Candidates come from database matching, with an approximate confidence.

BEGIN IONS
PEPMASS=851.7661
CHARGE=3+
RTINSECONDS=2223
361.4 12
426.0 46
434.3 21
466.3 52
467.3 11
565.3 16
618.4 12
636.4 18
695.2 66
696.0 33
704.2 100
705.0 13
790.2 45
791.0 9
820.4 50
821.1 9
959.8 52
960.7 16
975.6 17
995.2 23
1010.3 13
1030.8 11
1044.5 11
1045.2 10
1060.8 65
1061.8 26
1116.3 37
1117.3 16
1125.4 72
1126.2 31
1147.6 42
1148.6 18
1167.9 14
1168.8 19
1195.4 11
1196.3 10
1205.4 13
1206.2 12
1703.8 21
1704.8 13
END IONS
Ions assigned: y4 at 466.3; y5 +V at 565.3; y6++ +R at 361.4; y7++ +E at 426.0; y12++ at 704.2; y14++ +GD at 790.2; y17++ +PLE at 959.8; y18++ +T at 1010.3; y19++ +T at 1060.8; b1 +[iTRAQ8plex]-E at 434.3; b3 +TT at 636.4; b6 +PLE at 975.6; b8 +GD at 1147.6; b13 at 1703.8; b15++ +ER at 995.2; b16++ +V at 1044.5; b3-H2O at 618.4; y4 iso1 at 467.3; b8 iso1 at 1148.6; b13 iso1 at 1704.8
What it could be:
1. [iTRAQ8plex]-ETTPLEGDQQQGDERVPPPR [good, 90%]
Modifications: an iTRAQ 8-plex tag on the N-terminus
Chemical formula: C100[13C]7H173N32[15N]O39
Theoretical neutral mass: 2552.2774 Da
Explained intensity: 56%
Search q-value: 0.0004
Observed mass: 2552.276 Da
Order not shown by the fragments: P4-E6, G7-D8, Q9-D13, P17-R20

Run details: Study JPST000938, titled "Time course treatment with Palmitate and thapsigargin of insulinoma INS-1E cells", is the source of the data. The sample was sourced from Rattus rattus. The sample: material: INS-1E insulinoma cells; strain: INS-1E. Digested with trypsin. Instrument and fragmentation method: LTQ Orbitrap Velos, CID. Fragment masses are of low resolution, good to about 0.5 m/z.